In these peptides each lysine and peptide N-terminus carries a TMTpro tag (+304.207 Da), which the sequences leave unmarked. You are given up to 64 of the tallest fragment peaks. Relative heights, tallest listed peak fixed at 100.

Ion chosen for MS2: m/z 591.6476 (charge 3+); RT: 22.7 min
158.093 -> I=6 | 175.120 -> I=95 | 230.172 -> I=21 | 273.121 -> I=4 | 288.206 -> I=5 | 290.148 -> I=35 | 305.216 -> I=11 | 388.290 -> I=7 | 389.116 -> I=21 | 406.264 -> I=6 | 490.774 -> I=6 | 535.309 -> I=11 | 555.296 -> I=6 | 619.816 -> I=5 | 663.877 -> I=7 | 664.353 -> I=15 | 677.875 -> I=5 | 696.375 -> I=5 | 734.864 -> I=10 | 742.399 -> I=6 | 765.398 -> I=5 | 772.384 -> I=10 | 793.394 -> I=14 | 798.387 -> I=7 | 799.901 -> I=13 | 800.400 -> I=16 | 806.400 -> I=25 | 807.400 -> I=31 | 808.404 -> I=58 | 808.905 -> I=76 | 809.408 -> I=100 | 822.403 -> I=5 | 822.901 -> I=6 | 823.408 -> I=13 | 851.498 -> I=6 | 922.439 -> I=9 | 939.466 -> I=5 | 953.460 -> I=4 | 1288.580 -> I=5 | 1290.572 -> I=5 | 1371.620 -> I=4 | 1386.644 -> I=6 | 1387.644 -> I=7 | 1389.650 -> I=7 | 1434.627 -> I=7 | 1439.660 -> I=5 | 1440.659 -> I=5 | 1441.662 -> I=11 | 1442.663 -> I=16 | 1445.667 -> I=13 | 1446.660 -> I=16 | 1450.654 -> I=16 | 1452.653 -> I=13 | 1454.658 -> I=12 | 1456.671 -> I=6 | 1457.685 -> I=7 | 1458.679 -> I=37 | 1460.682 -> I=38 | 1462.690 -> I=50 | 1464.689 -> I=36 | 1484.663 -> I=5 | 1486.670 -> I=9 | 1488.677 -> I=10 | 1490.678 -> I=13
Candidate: TEEEEKEDR
Chance of being right: 0.99
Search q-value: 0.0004
Protein's organism: Mus musculus
Measured neutral mass: 1771.921 Da
Stretches of unproven order: none
Fragment matches:
158.093 -> I=6 = y1-NH3 | 175.120 -> I=95 = y1 | 230.172 -> I=21 = ? | 273.121 -> I=4 = y2-NH3 | 288.206 -> I=5 = ? | 290.148 -> I=35 = y2 | 305.216 -> I=11 = tag ion | 388.290 -> I=7 = ? | 389.116 -> I=21 = ? | 406.264 -> I=6 = b1 | 490.774 -> I=6 = y5^2 | 535.309 -> I=11 = b2 | 555.296 -> I=6 = y6^2 | 619.816 -> I=5 = y7^2 | 663.877 -> I=7 = ? | 664.353 -> I=15 = b3 | 677.875 -> I=5 = b6^2 | 696.375 -> I=5 = ? | 734.864 -> I=10 = ? | 742.399 -> I=6 = b7^2 | 765.398 -> I=5 = a4 | 772.384 -> I=10 = ? | 793.394 -> I=14 = b4 | 798.387 -> I=7 = ? | 799.901 -> I=13 = ? | 800.400 -> I=16 = ? | 806.400 -> I=25 = ? | 807.400 -> I=31 = ? | 808.404 -> I=58 = ? | 808.905 -> I=76 = ? | 809.408 -> I=100 = ? | 822.403 -> I=5 = ? | 822.901 -> I=6 = ? | 823.408 -> I=13 = ? | 851.498 -> I=6 = y4 | 922.439 -> I=9 = b5 | 939.466 -> I=5 = ? | 953.460 -> I=4 = ? | 1288.580 -> I=5 = ? | 1290.572 -> I=5 = ? | 1371.620 -> I=4 = ? | 1386.644 -> I=6 = ? | 1387.644 -> I=7 = ? | 1389.650 -> I=7 = ? | 1434.627 -> I=7 = ? | 1439.660 -> I=5 = ? | 1440.659 -> I=5 = ? | 1441.662 -> I=11 = ? | 1442.663 -> I=16 = ? | 1445.667 -> I=13 = ? | 1446.660 -> I=16 = ? | 1450.654 -> I=16 = ? | 1452.653 -> I=13 = ? | 1454.658 -> I=12 = ? | 1456.671 -> I=6 = ? | 1457.685 -> I=7 = ? | 1458.679 -> I=37 = ? | 1460.682 -> I=38 = ? | 1462.690 -> I=50 = ? | 1464.689 -> I=36 = ? | 1484.663 -> I=5 = ? | 1486.670 -> I=9 = ? | 1488.677 -> I=10 = ? | 1490.678 -> I=13 = ?

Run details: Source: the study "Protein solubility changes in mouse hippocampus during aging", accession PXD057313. Sampled organism(s): Mus musculus. Recorded for this sample: run type: fraction series; material: hippocampus; fraction: 7. Proteins were digested with trypsin. Setup: Orbitrap Exploris 480, HCD.